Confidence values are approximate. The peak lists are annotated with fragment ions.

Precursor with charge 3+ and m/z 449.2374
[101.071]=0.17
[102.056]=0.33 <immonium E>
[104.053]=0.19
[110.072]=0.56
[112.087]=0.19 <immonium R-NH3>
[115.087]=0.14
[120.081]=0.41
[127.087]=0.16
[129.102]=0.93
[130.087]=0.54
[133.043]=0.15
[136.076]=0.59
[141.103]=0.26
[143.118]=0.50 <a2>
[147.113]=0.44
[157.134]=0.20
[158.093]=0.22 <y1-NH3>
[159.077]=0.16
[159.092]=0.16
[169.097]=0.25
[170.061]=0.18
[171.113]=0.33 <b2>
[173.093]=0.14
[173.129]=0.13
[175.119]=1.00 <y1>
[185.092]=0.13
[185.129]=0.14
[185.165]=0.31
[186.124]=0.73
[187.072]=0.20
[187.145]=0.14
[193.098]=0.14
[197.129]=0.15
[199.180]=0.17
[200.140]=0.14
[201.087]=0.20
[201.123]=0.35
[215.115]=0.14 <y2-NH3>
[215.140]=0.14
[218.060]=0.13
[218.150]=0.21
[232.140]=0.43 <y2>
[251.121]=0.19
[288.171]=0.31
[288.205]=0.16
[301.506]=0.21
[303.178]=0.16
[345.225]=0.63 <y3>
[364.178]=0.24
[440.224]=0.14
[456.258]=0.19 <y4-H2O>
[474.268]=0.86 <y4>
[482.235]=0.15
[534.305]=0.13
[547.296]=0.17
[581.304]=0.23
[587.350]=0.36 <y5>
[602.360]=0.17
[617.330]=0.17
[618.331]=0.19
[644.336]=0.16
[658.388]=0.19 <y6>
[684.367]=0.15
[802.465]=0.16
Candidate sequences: {"VAETTGEALEIGR": "99%"}
Mods: none
Mass error: +1.4 ppm
Cleavages seen: 7 of 12
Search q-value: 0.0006
Protein: 3-hydroxybutyryl-CoA dehydrogenase (OGH68_06625, A0ABY6I5A2)
Species: Streptomyces peucetius
Neutral mass: 1344.690 Da
Order taken from the database: V1-A2, E3-E7

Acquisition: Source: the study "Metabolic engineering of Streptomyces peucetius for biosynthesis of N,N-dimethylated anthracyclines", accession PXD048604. The sample was taken from Streptomyces peucetius subsp. caesius. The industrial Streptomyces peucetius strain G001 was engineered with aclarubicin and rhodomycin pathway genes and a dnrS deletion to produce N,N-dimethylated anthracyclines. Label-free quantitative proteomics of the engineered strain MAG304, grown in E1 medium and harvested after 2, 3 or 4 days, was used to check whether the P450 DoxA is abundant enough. Enzymatic digestion was performed using trypsin. Run on Q Exactive HF, fragmented with HCD.